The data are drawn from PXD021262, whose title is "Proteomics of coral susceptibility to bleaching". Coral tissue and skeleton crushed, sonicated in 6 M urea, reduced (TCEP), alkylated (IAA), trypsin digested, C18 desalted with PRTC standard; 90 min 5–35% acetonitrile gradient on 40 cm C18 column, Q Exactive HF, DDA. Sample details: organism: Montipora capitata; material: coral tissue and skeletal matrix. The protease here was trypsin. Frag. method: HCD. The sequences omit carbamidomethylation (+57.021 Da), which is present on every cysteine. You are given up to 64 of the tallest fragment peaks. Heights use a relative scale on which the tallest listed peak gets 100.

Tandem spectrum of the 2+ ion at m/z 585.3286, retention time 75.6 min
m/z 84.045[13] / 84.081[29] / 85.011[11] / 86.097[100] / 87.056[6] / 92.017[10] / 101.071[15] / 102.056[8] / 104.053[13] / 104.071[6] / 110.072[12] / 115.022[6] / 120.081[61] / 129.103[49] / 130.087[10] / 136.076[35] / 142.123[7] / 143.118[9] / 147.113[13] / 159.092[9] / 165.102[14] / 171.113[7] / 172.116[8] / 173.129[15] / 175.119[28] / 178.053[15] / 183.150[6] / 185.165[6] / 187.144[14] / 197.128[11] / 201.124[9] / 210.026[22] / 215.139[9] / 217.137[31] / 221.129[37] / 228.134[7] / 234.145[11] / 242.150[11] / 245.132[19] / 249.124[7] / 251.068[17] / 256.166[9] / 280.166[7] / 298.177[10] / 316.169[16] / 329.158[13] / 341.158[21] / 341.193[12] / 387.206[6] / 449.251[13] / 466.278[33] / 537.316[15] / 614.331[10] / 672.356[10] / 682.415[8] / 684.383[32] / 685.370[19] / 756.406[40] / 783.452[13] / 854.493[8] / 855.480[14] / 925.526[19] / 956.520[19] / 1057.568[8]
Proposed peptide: MLAAVFAPPPR
ID confidence: 99%
Modified residues: none | Measured neutral mass: 1168.643 Da
Fragment annotation:
mz,ion
86.097,Imm-L/I
120.081,Imm-F
466.278,y4
684.383,y6
217.137,a2
175.119,y1
925.526,y9
245.132,b2
316.169,b3
537.316,y5
104.053,Imm-M
449.251,y4-NH3
783.452,y7
242.150,int. AAV
256.166,int. LAA
854.493,y8
387.206,b4